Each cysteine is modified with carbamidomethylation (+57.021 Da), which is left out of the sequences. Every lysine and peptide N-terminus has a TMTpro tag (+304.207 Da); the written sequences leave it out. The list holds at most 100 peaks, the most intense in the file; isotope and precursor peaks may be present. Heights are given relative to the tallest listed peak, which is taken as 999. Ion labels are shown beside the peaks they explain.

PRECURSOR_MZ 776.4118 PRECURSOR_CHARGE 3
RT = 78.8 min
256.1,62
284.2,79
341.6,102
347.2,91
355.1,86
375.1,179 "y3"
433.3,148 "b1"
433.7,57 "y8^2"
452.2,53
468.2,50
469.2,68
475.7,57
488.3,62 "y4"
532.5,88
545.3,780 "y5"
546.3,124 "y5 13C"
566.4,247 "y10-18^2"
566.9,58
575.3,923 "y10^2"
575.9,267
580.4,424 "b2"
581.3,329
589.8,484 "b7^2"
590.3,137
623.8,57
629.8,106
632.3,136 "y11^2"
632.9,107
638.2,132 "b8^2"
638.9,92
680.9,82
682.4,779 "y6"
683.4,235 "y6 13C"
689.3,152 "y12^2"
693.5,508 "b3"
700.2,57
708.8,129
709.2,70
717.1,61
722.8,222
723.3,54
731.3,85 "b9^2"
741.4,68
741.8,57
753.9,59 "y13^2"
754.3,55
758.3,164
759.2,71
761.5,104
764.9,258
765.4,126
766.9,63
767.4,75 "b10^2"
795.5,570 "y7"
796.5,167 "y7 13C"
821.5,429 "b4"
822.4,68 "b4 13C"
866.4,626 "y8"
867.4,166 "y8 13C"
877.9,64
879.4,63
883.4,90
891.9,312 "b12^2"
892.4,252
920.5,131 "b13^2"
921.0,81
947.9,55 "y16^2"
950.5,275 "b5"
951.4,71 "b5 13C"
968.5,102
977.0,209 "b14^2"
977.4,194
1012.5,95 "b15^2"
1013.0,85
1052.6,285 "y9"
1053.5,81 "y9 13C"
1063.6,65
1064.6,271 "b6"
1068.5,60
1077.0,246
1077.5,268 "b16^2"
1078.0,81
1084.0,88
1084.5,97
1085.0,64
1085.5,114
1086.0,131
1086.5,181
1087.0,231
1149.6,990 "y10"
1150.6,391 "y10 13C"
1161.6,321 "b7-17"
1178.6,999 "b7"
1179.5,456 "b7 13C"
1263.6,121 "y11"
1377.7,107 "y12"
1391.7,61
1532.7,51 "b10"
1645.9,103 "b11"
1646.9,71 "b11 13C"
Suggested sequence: QFLQENNPWALHGIAER
Chance of being right: 99%
Runners-up: none close
Monoisotopic mass: 2326.2143 Da
Error: -0.3 ppm
Share of listed intensity explained: 69%
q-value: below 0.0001
From protein: CobN component of cobalt chelatase involved in B12 biosynthesis (KY5_6081c, A0A291QHA5)
Observed mass: 2326.214 Da

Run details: The analysed material came from Streptomyces formicae. Conditions of this sample: material: whole-cell biomass; medium: SFM agar; time: 5 days growth. Protease: trypsin. MS instrument: Orbitrap Eclipse | fragmentation: CID. The fragment scans are low resolution (about ±0.5 m/z).